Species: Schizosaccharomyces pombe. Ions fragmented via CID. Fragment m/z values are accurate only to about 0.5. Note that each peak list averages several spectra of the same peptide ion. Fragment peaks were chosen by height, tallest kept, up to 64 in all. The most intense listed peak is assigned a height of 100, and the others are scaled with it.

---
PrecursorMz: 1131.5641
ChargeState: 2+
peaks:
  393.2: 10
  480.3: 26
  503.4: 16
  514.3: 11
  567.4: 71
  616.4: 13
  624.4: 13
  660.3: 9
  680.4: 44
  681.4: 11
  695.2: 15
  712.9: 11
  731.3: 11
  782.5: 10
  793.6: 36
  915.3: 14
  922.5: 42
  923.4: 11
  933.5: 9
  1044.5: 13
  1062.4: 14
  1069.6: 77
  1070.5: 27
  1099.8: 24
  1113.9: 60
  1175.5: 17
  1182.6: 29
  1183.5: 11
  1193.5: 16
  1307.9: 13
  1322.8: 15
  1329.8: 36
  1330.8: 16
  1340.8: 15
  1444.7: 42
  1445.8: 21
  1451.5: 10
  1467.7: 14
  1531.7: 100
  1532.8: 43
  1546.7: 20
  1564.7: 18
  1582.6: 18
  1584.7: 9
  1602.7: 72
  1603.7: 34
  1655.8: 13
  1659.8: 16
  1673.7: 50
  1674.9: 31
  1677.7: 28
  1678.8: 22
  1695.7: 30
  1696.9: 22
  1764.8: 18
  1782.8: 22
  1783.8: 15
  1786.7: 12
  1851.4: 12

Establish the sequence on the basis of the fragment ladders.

Precursor record: m/z 1131.5641 | charge 2+ | neutral mass 2261.114 Da.

Beginning at water plus a proton (19.018), read the y ions from the C-terminus:
y ion 393.2: +374.2 = a gap, left open
y ion 480.3: +87.1 = S
y ion 567.4: +87.1 = S
y ion 680.4: +113.0 = L/I
y ion 793.6: +113.2 = L/I
y ion 922.5: +128.9 = E
y ion 1069.6: +147.1 = F
y ion 1182.6: +113.0 = L/I
y ion 1329.8: +147.2 = F
y ion 1444.7: +114.9 = D
y ion 1531.7: +87.0 = S
y ion 1602.7: +71.0 = A
y ion 1673.7: +71.0 = A
y ion 1786.7: +113.0 = L/I
Last y -> MH+ (whole peptide): 475.4 = a gap, left open

b series read N-terminus first; origin at a proton (1.007):
b ion 660.3: +659.3 = a gap, left open
b ion 731.3: +71.0 = A
b ion 933.5: +202.2 = tentatively A + M, or C + V, or D + S, or T + T, order unknown
b ion 1193.5: +260.0 = tentatively E + M, or F + L/I, or L/I + M(+15.99), or P + Y, order unknown
b ion 1340.8: +147.3 = F
b ion 1582.6: +241.8 = tentatively E + L/I, or K/Q + N, order unknown
b ion 1695.7: +113.1 = L/I
b ion 1782.8: +87.1 = S

Reading, N- to C-terminus: (475.4 Da)LAASDFLFELLSS(374.2 Da) (unresolved stretches are given as masses). Any L could be I.

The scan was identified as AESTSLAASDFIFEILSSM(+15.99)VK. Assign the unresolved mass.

AESTS weighs 475.191, for the gap of 475.4.
M(+15.99)VK weighs 374.199, for the gap of 374.2.
Whole peptide: calculated 2261.114 Da, measured 2261.114.

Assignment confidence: secure
Fragment ions: 393.2 = y3, 480.3 = y4, 567.4 = y5, 660.3 = b7, 680.4 = y6, 681.4 = y6 isotope, 731.3 = b8, 793.6 = y7, 915.3 = b10-H2O, 922.5 = y8, 923.4 = y8 isotope, 933.5 = b10, 1062.4 = b11-H2O, 1069.6 = y9, 1070.5 = y9 isotope, 1175.5 = b12-H2O, 1182.6 = y10, 1183.5 = y10 isotope, 1193.5 = b12, 1329.8 = y11, 1330.8 = y11 isotope, 1340.8 = b13, 1444.7 = y12, 1445.8 = y12 isotope, 1531.7 = y13, 1532.8 = y13 isotope, 1564.7 = b15-H2O, 1582.6 = b15, 1584.7 = y14-H2O, 1602.7 = y14, 1603.7 = y14 isotope, 1655.8 = y15-H2O, 1673.7 = y15, 1677.7 = b16-H2O, 1678.8 = b16-H2O isotope, 1695.7 = b16, 1764.8 = b17-H2O, 1782.8 = b17, 1783.8 = b17 isotope, 1786.7 = y16